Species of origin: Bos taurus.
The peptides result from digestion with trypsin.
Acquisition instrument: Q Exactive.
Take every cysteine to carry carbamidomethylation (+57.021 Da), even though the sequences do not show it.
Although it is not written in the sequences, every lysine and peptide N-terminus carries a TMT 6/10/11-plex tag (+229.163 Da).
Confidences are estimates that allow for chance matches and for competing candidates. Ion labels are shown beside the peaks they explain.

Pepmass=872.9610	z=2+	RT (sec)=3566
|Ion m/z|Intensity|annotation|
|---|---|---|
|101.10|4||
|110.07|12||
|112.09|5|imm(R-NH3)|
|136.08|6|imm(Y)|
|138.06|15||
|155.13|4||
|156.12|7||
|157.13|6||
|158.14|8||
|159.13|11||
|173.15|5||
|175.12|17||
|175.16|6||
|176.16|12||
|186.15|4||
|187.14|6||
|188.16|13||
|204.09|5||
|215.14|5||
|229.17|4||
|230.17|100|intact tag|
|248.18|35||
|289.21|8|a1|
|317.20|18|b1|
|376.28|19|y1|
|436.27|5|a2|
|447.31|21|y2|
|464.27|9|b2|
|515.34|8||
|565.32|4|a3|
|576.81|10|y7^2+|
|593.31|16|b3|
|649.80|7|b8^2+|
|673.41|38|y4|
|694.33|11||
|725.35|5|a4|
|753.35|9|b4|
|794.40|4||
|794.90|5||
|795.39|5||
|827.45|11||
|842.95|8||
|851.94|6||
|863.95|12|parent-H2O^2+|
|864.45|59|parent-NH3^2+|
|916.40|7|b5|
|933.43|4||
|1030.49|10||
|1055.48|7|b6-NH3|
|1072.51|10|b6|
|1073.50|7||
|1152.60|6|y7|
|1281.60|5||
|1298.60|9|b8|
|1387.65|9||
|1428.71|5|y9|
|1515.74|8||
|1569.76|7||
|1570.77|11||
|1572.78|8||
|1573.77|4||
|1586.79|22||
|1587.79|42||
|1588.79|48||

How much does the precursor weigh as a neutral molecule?
1743.907 Da, i.e. (m/z − 1.00728) × 2.

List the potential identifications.
SFECYRPEAK (99%)

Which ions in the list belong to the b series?
b1, b2, b3, b4, b5, b6 and b8.

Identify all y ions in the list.
y1, y2, y4, y7 and y9.

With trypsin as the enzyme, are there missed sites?
None were missed.